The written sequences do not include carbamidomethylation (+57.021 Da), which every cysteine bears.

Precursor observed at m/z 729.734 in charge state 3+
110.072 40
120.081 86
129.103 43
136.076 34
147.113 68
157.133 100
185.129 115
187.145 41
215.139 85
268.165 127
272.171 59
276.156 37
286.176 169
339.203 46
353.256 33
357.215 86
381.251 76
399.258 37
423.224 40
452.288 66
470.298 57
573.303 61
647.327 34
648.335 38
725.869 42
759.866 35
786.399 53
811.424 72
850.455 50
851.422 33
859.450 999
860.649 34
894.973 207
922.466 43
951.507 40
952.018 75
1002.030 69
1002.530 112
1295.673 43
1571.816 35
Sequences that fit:
* ALTLAPGLSPARPLFGSDFEK [90%]
Modifications: none | Elemental formula: C101H159N25O29 | Matched intensity: 76% | Backbone bonds with an ion: 8 of 20 | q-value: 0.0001 | Protein match: Interferon regulatory factor 2-binding protein 1 (Irf2bp1, Q8R3Y8) | Species: Mus musculus | Measured neutral mass: 2186.180 Da
Explained peaks:
immonium F: 120.081
y1-H2O: 129.103
y1: 147.113
a2: 157.133
b2: 185.129
internal LT-CO: 187.145
internal LT: 215.139
b3-H2O: 268.165
y2: 276.156
b3: 286.176
internal LAPG: 339.203
b4-H2O: 381.251
b4: 399.258
y3: 423.224
b5-H2O: 452.288
b5: 470.298
y13 2+: 725.869
y16 2+: 859.450
y17 2+: 894.973
y18 2+: 951.507
y19 2+: 1002.030
y19 2+ isotope: 1002.530

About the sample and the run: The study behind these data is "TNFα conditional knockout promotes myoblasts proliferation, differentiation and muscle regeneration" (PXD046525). Origin (species): Mus musculus. The sample: material: primary myoblasts; genotype: floxed control (Tnf flox); time: 2 days differentiation; extract: nuclear protein fraction. The sample was digested using trypsin. Run on Orbitrap Exploris 480, fragmented with HCD.